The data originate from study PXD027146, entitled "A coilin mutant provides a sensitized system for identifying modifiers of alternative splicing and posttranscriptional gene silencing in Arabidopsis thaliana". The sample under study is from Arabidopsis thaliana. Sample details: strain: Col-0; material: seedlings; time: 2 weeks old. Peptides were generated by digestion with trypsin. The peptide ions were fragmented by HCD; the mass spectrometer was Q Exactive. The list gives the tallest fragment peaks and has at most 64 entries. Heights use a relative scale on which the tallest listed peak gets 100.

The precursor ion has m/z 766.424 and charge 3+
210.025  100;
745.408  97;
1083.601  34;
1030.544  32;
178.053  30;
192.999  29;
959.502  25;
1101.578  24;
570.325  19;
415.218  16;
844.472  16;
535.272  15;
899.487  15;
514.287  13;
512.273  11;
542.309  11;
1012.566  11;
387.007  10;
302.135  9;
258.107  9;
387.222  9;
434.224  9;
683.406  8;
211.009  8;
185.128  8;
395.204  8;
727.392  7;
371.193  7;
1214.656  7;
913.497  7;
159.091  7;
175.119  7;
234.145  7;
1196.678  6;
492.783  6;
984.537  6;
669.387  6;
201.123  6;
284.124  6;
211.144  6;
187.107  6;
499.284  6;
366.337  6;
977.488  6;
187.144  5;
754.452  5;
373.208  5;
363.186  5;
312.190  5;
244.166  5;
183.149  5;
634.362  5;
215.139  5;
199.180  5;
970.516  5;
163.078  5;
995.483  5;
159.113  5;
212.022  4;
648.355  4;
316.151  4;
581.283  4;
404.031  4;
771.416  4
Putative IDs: {"VSDIVKEQLALAADVPLTAESK": 0.99}
Modified residues: none | Chemical formula: C101H173N25O35 | Backbone bonds with an ion: 18 of 21 | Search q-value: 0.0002 | Protein: Acyl carrier protein 4, chloroplastic (ACP4, Q9SW21) | Location: 59-80 | Species: Arabidopsis thaliana | Measured neutral mass: 2296.250 Da | Order taken from the database: V1-S2, K6-E7, S21-K22
Marked peaks: y7 745.408, b10 1083.601, y10 1030.544, y9 959.502, y11 1101.578, b4 415.218, y8 844.472, y5 535.272, b8 899.487, b5 514.287, int PLTAE 512.273, b10²⁺ 542.309, b9 1012.566, b3 302.135, int EQ 258.107, a4 387.222, y4 434.224, int LA 185.128, b14²⁺ 727.392, int EQL 371.193, y12 1214.656, y2 234.145, b11 1196.678, b3-H2O 284.124, int PL 211.144, b2 187.107, int KEQL 499.284, int LT-CO 187.144, y7²⁺ 373.208, y3 363.186, int PLT 312.190, int PL-CO 183.149, b12²⁺ 634.362, int LT 215.139, a2 159.113, y6 648.355, int SDI 316.151, b7 771.416